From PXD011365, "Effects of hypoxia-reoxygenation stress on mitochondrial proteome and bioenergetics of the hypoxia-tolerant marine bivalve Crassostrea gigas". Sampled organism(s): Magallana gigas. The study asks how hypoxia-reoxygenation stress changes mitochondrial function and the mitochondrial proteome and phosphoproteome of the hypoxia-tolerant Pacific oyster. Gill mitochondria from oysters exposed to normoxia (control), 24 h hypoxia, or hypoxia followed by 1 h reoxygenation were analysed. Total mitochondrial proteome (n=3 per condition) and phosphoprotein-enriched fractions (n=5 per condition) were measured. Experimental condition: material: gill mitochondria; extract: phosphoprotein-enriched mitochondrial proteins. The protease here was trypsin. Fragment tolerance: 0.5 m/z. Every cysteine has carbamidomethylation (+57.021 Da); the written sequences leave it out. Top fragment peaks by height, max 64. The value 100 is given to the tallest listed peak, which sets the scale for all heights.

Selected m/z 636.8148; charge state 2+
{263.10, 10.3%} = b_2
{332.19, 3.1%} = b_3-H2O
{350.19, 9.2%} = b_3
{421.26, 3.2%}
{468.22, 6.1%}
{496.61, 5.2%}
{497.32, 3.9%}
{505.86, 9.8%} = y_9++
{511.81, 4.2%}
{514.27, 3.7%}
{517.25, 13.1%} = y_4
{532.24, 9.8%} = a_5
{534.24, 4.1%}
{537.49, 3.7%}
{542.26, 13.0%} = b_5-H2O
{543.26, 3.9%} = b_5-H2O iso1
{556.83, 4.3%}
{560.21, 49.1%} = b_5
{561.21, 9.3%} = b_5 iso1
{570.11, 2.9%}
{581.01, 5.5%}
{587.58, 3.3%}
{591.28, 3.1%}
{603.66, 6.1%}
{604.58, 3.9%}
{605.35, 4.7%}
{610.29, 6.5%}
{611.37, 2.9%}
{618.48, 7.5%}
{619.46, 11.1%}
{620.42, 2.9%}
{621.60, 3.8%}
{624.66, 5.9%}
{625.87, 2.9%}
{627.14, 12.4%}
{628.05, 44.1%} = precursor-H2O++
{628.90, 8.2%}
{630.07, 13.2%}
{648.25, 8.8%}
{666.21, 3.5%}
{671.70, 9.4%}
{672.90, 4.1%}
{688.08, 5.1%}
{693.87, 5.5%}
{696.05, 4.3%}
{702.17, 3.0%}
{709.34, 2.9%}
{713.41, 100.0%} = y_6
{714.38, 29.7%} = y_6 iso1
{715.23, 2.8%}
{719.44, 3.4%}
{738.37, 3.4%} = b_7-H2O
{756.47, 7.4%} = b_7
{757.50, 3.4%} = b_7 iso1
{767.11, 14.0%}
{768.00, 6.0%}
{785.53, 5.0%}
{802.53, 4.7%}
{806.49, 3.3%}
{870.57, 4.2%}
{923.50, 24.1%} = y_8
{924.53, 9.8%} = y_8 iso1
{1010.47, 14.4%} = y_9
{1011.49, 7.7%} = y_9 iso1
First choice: DM[Oxidation]SPIPVNQQK
Probability: 0.99
Molecular formula: C53H89N15O19S | Calculated mass: 1271.6180 Da | Error: -2.3 ppm | Matched intensity: 61% | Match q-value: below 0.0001 | Measured neutral mass: 1271.615 Da